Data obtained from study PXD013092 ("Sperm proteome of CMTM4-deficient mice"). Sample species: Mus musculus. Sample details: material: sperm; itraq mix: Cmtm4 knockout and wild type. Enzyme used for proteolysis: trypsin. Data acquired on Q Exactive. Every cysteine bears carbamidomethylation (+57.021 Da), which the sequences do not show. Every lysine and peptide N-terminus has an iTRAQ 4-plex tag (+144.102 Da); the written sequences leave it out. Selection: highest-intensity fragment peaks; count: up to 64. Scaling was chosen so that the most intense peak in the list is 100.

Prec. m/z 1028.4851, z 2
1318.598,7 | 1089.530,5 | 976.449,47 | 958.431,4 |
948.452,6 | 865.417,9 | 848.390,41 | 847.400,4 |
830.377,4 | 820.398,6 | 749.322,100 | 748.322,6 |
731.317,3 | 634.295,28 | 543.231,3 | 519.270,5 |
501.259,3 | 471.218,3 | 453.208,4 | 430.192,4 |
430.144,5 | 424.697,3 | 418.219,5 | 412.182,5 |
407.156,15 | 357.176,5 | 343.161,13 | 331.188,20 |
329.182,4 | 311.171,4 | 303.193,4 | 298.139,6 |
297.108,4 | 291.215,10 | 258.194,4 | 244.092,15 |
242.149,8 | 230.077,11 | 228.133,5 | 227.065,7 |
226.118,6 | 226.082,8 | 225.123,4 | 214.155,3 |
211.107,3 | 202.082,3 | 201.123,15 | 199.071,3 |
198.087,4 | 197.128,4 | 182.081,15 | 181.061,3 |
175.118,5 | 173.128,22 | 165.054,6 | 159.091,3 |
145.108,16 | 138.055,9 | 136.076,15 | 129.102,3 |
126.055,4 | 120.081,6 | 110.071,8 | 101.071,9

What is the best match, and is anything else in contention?
- WSTDDVQINDISLQDY - almost certain, 99%

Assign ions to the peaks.
  101.071 imm(Q)
  136.076 imm(Y)
  145.108 tag ion
  159.091 imm(W)
  173.128 internal-IS-CO
  182.081 y1
  201.123 internal-IS
  202.082 internal-ND-CO
  214.155 internal-QI-CO
  228.133 internal-VQ
  230.077 internal-ND
  242.149 internal-QI
  244.092 internal-QD
  297.108 y2
  303.193 a1
  311.171 internal-SLQ-H2O
  329.182 internal-SLQ
  331.188 b1
  343.161 internal-DVQ
  357.176 internal-LQD
  407.156 y3-H2O
  418.219 b2
  430.192 internal-NDIS
  471.218 internal-QIND
  501.259 b3-H2O
  519.270 b3
  634.295 b4
  731.317 b5-H2O
  749.322 b5
  820.398 a6
  830.377 b6-H2O
  848.390 b6
  948.452 a7
  958.431 b7-H2O
  976.449 b7
  1089.530 b8
  1318.598 b10

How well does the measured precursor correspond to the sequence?
m/z calculated: 1028.4850. Resulting error: +0.1 ppm.

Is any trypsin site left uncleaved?
Missed sites: 0.

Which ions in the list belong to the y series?
y1 and y2.

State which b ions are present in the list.
b1, b2, b3, b4, b5, b6, b7, b8 and b10.